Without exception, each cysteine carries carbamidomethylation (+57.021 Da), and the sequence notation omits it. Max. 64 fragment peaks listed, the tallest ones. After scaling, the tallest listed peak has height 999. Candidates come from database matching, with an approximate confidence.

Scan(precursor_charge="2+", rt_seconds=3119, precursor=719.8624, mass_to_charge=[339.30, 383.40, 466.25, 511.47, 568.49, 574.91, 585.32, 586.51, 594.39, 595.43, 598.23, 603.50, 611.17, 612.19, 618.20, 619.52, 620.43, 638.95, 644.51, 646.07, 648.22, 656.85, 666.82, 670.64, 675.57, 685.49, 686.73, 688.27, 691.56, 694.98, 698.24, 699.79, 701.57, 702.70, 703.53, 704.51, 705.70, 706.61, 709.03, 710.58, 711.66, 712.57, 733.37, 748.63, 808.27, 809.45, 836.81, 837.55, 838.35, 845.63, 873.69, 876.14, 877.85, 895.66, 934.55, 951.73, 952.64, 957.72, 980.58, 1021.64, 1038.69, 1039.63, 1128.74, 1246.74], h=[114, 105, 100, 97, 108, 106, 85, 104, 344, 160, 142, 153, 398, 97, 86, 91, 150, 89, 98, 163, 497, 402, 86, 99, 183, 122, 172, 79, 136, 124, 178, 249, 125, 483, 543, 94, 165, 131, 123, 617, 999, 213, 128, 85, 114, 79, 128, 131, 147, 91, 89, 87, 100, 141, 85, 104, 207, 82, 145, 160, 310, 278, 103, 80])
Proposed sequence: LSSLSDLEQQYR
Estimated confidence: 99%
Theoretical neutral mass: 1437.7100 Da
Error: +0.2 ppm
Intensity explained: 24%
Cleavages seen: 5 of 11
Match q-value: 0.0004
Protein match: Receptor tyrosine-protein kinase erbB-4 (Erbb4, Q61527)
Species: Mus musculus
Precursor neutral mass: 1437.710 Da
Assigned peaks: 710.58 -> p-18^2 | 611.17 -> y10-18^2 | 594.39 -> y4 | 1038.69 -> y8 | 595.43 -> y4+i | 1021.64 -> y8-17 | 603.50 -> b6 | 383.40 -> b4-18 | 951.73 -> y7 | 466.25 -> y3 | 845.63 -> b8 | 934.55 -> y7-17 | 1246.74 -> b11-18

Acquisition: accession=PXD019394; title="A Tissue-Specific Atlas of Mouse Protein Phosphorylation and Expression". The specimen is from Mus musculus. Proteins were subjected to digestion with trypsin. The fragmentation method was CID, and the measurements were made on LTQ Orbitrap. Fragments were measured at unit resolution, so match them within 0.5 m/z.